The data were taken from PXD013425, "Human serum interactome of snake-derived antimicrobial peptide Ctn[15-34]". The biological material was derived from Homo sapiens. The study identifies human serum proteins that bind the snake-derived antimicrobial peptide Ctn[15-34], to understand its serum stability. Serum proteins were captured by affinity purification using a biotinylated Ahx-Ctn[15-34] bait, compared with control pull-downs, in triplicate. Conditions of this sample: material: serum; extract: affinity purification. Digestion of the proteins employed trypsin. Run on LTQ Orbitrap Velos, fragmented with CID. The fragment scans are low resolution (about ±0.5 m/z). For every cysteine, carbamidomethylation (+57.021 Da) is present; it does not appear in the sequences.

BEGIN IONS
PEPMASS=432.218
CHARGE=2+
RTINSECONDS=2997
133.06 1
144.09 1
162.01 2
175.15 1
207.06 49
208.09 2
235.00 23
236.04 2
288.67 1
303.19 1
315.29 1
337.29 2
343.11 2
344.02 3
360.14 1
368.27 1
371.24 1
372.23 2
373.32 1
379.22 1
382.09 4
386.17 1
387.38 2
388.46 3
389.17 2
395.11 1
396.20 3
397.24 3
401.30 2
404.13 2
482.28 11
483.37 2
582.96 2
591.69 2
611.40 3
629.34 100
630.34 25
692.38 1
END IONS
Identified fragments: a2+ 207.06; b2+ 235.00; b3+ 382.09; y4+ 482.28; y4+ isotope 483.37; y5-H2O+ 611.40; y5+ 629.34; y5+ isotope 630.34
Best candidate: SFFSTFK, probability 0.95
Modified residues: none
Share of listed intensity explained: 81%
Bonds covered: 2 of 6
Species: Homo sapiens
Stretches of unproven order: S1-F2, S4-K7